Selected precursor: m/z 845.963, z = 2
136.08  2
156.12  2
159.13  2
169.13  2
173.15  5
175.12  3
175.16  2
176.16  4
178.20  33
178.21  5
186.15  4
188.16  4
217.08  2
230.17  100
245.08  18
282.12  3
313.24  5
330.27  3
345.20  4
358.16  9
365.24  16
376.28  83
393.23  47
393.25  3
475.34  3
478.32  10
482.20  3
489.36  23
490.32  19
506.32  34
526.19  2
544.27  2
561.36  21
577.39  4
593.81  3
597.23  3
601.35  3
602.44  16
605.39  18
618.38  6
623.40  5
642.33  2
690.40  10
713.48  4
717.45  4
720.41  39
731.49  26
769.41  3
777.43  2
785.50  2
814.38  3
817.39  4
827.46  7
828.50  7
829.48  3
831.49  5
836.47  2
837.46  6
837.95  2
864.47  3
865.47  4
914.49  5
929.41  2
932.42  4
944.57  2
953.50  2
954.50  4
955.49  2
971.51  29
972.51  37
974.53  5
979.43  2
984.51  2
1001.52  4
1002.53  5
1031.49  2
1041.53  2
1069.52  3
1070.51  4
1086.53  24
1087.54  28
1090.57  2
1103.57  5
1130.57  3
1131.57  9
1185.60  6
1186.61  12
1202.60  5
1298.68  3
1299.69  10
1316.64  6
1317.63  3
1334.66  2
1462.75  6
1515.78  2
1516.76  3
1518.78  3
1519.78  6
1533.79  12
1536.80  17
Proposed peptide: (+229.16)-YIVN(+0.98)GSHEANK(+229.16) [confident]
PTMs: a TMT 6/10/11-plex tag on the N-terminus, deamidation on N4 and a TMT 6/10/11-plex tag on K11; Formula: C69[13C]8H121N17[15N]2O23; Matched intensity: 55%; Backbone bonds with an ion: 10 of 10; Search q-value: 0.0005
Assigned peaks:
| m/z | ion |
|---|---|
| 376.28 | y1+ +K(+229.16) |
| 490.32 | y2+ +N |
| 561.36 | y3+ +A |
| 690.40 | y4+ +E |
| 827.46 | y5+ +H |
| 914.49 | y6+ +S |
| 971.51 | y7+ +G |
| 1086.53 | y8+ +N(+0.98) |
| 1185.60 | y9+ +V |
| 1298.68 | y10+ +I |
| 393.23 | b1+ +(+229.16)-Y |
| 506.32 | b2+ +I |
| 605.39 | b3+ +V |
| 720.41 | b4+ +N(+0.98) |
| 777.43 | b5+ +G |
| 864.47 | b6+ +S |
| 1001.52 | b7+ +H |
| 1130.57 | b8+ +E |
| 953.50 | y7-H2O+ |
| 365.24 | a1+ |
| 478.32 | a2+ |
| 577.39 | a3+ |
| 836.47 | a6+ |
| 282.12 | int GSH |
| 136.08 | imm(Y) |
| 230.17 | tag ion |
| 1087.54 | y8+ isotope |

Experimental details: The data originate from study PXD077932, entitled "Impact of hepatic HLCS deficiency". The biological material was derived from Mus musculus. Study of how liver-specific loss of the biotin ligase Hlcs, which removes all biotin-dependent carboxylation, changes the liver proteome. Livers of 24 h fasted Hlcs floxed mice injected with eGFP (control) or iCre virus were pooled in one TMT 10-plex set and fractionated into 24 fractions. Conditions of this sample: run type: fraction series; material: liver; genotype: Hlcs floxed; time: 24 h fasted; tmt mix: eGFP-injected control and iCre-injected Hlcs liver knockout; fraction: 1. The peptides result from digestion with trypsin. Fragmentation by HCD; spectra measured on Orbitrap Fusion Lumos.